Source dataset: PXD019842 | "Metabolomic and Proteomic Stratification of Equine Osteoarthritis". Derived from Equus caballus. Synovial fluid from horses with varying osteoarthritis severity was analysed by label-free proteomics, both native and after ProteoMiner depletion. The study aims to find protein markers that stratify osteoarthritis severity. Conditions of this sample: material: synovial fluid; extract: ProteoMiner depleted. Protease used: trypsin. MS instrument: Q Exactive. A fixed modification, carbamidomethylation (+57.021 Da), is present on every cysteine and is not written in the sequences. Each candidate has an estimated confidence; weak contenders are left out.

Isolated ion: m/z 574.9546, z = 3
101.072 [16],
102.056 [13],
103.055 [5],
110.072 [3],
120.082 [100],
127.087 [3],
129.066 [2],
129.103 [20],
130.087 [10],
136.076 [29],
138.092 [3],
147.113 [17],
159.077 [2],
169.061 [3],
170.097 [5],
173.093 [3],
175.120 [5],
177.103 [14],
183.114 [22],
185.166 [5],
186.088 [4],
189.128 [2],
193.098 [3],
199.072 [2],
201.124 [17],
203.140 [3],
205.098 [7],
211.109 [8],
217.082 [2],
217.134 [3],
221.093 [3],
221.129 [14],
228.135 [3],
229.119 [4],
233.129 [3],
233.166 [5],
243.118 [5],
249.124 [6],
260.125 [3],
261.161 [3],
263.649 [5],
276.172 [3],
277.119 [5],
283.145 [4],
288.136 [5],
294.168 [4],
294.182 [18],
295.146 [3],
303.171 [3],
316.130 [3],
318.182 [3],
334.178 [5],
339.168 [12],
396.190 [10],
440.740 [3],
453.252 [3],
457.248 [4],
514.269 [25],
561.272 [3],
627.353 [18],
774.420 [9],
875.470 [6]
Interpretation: EVQGFESATFLGYFK (0.99)
Modifications: none
Elemental formula: C82H115N17O24
Calculated mass: 1721.8301 Da
Matched intensity: 78%
Bonds covered: 9 of 14
Precursor neutral mass: 1721.842 Da
Residues whose order the peaks leave open: E1-V2, Q3-F5, E6-A8
Ion assignments: 101.07 is Imm-Q | 102.06 is a1 | 120.08 is Imm-F | 129.10 is y1-H2O | 130.09 is y1-NH3 | 136.08 is Imm-Y | 147.11 is y1 | 159.08 is int. SA | 173.09 is int. AT | 177.10 is int. GF-CO | 186.09 is int. QG | 193.10 is int. GY-CO | 199.07 is int. ES-H2O | 201.12 is a2 | 205.10 is int. GF | 211.11 is b2-H2O | 217.08 is int. ES | 221.09 is int. GY | 228.14 is int. VQ | 229.12 is b2 | 233.17 is int. FL-CO | 249.12 is y4-NH3++ | 260.13 is int. SAT | 261.16 is int. FL | 276.17 is y2-H2O | 277.12 is int. FE | 294.18 is y2 | 318.18 is int. FLG | 334.18 is int. LGY | 339.17 is b3-H2O | 396.19 is b4-H2O | 457.25 is y3 | 514.27 is y4 | 561.27 is b5 | 627.35 is y5 | 774.42 is y6 | 875.47 is y7